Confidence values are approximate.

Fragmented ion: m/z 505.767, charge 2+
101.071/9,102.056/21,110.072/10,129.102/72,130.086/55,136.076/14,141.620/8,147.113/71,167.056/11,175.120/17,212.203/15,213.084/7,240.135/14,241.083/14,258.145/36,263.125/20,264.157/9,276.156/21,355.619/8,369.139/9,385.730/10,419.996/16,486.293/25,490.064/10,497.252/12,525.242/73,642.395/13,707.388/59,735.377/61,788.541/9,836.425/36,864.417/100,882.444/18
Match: (pyro)-QEQRPLEK (very high, 99%)
PTMs: cyclisation to pyroglutamate on the N-terminus; Formula: C43H71N13O15; Intensity explained: 82%; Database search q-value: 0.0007; Precursor neutral mass: 1009.519 Da
Identified fragments: Q immonium at 101.071; E immonium at 102.056; y1-H2O at 129.102; y1-NH3 at 130.086; y1 at 147.113; a2 at 213.084; b2 at 241.083; y2-H2O at 258.145; b4^2+ at 263.125; y2 at 276.156; b3 at 369.139; y6^2+ at 385.730; y4 at 486.293; p-NH3^2+ at 497.252; b4 at 525.242; y5 at 642.395; a6 at 707.388; b6 at 735.377; a7 at 836.425; b7 at 864.417

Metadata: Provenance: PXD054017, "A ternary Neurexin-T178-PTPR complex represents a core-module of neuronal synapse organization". The study's record names Mus musculus and Rattus norvegicus. The digestion used trypsin.